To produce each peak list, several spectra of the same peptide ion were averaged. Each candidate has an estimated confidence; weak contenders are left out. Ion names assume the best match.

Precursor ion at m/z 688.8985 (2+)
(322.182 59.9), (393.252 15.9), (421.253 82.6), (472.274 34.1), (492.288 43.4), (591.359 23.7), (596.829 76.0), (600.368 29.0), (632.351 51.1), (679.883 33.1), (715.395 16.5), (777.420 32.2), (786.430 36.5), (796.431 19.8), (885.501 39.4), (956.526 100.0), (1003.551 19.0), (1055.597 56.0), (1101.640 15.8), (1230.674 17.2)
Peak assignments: 472.274 -> y4, 600.368 -> y5 +K, 715.395 -> y6 +D, 786.430 -> y7 +A, 885.501 -> y8 +V, 956.526 -> y9 +A, 1055.597 -> y10 +V, 596.829 -> y11²⁺ +H, 632.351 -> y12²⁺ +A, 322.182 -> b3 +IAH, 421.253 -> b4 +V, 492.288 -> b5 +A, 591.359 -> b6 +V, 777.420 -> b8 +AD, 1101.640 -> b11 +KPV, 1230.674 -> b12 +E, 393.252 -> a4, 679.883 -> precursor-H2O²⁺
Peptide call: IAHVAVADKPVEK
Confidence in the match: 0.99
Mods: none
Chemical formula: C62H105N17O18
Calculated monoisotopic mass: 1375.7823 Da
Intensity explained: 95%
Bond coverage: 11 of 12

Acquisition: Sample from Zea mays. Fragmented by CID.